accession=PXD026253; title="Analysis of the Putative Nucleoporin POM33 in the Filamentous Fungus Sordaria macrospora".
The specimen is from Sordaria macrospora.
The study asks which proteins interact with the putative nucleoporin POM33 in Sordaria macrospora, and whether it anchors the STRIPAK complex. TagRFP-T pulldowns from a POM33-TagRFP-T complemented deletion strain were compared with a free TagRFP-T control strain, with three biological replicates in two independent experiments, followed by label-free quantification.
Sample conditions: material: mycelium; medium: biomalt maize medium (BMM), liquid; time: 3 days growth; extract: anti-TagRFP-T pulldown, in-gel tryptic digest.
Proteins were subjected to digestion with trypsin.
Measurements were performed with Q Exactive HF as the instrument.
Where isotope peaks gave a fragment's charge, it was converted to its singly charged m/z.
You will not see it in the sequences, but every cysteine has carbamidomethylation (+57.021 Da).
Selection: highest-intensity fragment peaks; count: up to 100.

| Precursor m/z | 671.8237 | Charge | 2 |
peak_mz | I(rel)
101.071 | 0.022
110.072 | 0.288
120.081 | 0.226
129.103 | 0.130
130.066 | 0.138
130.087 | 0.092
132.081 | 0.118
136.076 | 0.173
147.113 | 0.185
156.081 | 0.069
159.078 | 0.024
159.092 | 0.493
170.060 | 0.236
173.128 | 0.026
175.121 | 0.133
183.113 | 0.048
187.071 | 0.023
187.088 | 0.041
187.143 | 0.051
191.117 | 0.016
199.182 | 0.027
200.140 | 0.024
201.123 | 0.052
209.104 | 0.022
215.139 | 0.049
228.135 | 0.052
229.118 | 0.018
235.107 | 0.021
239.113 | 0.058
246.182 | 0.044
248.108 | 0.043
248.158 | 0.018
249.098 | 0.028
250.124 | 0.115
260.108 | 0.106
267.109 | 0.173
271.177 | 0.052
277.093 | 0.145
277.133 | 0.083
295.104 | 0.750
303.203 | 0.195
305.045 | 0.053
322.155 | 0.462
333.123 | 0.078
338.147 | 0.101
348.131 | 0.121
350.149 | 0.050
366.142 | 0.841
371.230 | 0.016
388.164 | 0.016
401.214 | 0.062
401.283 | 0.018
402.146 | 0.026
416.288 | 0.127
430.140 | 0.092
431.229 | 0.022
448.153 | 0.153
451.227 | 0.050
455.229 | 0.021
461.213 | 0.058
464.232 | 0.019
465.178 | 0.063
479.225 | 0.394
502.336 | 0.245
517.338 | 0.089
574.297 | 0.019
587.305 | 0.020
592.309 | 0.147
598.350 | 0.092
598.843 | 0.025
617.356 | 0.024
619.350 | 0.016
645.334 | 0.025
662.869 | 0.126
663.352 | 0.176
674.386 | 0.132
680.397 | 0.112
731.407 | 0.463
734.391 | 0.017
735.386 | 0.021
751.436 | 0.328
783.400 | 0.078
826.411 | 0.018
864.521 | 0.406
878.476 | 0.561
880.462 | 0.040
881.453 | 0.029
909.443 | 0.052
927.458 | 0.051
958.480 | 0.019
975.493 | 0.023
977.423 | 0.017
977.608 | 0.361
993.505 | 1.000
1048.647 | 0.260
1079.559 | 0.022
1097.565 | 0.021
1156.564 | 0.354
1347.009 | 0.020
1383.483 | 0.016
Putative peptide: WYDFGGDTIIR [very high, 99%]
Formula: C63H87N15O18 | Error: -1.9 ppm | Intensity explained: 35% | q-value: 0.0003 | Taxon: Sordaria macrospora | Residues the ladder does not order: none
Fragment ions:
- F immonium, 120.081
- Y immonium, 136.076
- W immonium, 159.092
- y1, 175.121
- y2-NH3, 271.177
- a2, 322.155
- b2, 350.149
- y3, 401.283
- y8-NH3^2, 431.229
- b3, 465.178
- y4, 502.336
- y5, 617.356
- y6, 674.386
- y7, 731.407
- y8, 878.476
- y9-H2O, 975.493
- y9, 993.505
- y10, 1156.564